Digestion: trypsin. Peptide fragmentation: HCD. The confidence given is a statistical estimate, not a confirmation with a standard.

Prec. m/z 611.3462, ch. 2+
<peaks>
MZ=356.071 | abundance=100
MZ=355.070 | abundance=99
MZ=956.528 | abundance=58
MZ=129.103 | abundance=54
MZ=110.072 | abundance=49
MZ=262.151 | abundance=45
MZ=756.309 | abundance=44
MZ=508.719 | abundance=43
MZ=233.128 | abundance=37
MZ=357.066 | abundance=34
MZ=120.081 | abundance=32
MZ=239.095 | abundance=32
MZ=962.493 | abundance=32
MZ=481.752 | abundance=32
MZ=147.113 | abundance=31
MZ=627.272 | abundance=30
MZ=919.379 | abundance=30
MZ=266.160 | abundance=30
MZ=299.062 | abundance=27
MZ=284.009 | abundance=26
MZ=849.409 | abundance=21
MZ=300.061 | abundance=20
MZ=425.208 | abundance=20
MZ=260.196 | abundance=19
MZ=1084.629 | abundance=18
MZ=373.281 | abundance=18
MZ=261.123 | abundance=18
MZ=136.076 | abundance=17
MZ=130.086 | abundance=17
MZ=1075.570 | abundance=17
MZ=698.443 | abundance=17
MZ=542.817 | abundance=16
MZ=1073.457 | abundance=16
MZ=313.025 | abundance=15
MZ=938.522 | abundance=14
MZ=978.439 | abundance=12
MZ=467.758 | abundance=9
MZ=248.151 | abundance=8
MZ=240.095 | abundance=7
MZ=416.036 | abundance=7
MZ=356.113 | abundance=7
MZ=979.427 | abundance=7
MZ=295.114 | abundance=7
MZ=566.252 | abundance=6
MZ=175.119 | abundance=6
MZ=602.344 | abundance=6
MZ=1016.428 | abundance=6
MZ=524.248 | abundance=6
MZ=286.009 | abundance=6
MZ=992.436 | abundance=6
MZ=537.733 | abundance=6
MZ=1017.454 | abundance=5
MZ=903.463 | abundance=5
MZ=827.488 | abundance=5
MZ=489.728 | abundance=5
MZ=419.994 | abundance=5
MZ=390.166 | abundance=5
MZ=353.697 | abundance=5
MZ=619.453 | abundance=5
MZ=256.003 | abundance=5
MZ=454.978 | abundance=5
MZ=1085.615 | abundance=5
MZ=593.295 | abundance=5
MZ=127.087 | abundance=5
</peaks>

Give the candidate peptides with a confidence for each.
HKEEPIDIIK
Estimated confidence: firm, 99%

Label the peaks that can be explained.
110.072 is H immonium, 129.103 is y1-H2O+, 130.086 is y1-NH3+, 147.113 is y1+, 248.151 is b2-H2O+, 260.196 is y2+, 266.160 is b2+, 373.281 is y3+, 425.208 is b7++, 481.752 is b8++, 524.248 is b4+, 542.817 is y9++, 602.344 is precursor-H2O++, 698.443 is y6+, 827.488 is y7+, 849.409 is b7+, 938.522 is y8-H2O+, 956.528 is y8+, 962.493 is b8+, 1075.570 is b9+, 1084.629 is y9+

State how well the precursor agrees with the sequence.
Calculated m/z 611.3455 implies an error of +1.1 ppm.

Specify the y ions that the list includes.
y1, y2, y3, y6, y7, y8 and y9.

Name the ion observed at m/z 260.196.
Identity of m/z 260.196: y2+ - the last 2 residues (IK), charge 1+.